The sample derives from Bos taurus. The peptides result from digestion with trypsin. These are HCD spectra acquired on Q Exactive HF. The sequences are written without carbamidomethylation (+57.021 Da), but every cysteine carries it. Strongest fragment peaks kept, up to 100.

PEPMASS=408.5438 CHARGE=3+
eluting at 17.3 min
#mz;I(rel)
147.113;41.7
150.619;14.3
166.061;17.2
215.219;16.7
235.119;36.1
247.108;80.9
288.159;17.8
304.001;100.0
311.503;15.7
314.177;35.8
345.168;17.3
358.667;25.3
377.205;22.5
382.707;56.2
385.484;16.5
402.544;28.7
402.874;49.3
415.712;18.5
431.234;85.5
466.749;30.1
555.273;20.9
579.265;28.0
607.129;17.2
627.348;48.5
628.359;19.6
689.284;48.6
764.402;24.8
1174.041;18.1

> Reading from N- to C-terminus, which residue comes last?
Lysine, K.

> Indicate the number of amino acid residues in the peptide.
10 amino acid residues.

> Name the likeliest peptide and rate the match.
QYAPHHITEK
Match probability: 99%

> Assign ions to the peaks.
y7++ 431.234
y6++ 382.707
prec-NH3+++ 402.874
y5 627.348
y1 147.113
internal PH 235.119
y5++ 314.177
y8++ 466.749
prec-H2O+++ 402.544
b5-H2O 579.265
b6-H2O++ 358.667
y6 764.402
y3 377.205
y8+++ 311.503